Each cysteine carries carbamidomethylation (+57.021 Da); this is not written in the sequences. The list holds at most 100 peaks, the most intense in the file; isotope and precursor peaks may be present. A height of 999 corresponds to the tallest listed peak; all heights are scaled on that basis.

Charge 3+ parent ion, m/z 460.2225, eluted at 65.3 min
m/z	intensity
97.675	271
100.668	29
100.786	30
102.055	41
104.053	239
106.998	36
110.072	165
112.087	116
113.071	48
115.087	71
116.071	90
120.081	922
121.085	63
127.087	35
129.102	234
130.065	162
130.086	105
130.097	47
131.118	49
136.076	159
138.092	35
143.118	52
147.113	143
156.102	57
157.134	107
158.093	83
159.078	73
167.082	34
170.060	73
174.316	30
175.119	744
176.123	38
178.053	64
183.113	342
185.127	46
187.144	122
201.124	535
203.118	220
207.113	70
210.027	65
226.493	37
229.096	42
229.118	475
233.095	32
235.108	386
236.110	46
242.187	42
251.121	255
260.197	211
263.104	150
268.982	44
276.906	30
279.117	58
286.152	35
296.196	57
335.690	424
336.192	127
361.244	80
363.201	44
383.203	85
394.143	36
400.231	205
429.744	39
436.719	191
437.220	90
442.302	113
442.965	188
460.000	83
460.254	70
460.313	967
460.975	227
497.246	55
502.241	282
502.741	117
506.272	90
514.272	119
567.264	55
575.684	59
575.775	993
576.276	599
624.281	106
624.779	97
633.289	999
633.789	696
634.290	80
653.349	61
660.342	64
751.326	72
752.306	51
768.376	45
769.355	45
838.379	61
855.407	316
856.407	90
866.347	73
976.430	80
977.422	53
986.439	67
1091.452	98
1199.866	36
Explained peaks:
633.289,y(10)++
575.775,y(9)++
120.081,F immonium
175.119,y(1)
633.789,y(10)++ iso1
576.276,y(9)++ iso1
201.124,a(2)
229.118,b(2)
335.690,y(5)++
235.108,int(DF-CO)
855.407,y(7)-NH3
502.241,y(8)++
251.121,int(FM-CO)
104.053,M immonium
400.231,y(3)
436.719,y(7)++
263.104,int(DF)
336.192,y(5)++ iso1
514.272,y(4)
502.741,y(8)++ iso1
112.087,R-NH3 immonium
624.281,y(10)-H2O++
624.779,y(10)-H2O++ iso1
856.407,y(7)-NH3 iso1
437.220,y(7)++ iso1
383.203,y(3)-NH3
158.093,y(1)-NH3
634.290,y(10)++ iso2
986.439,y(8)-NH3
121.085,F immonium iso1
653.349,y(5)-NH3
279.117,int(FM)
567.264,y(9)-NH3++
497.246,y(4)-NH3
236.110,int(DF-CO) iso1
768.376,y(6)-NH3
176.123,y(1) iso1
394.143,int(DFM)
286.152,y(2)-NH3
Peptide call: IDFMSDRNPQR (secure)
Modified residues: none; Explained intensity: 62%; Species: Leishmania tarentolae; Neutral mass: 1377.646 Da

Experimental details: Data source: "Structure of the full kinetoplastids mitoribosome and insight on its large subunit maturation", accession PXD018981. Organisms in this study: Leishmania tarentolae and Trypanosoma cruzi cruzi. The protease used was trypsin. Spectra were acquired by HCD fragmentation; the instrument was Q Exactive.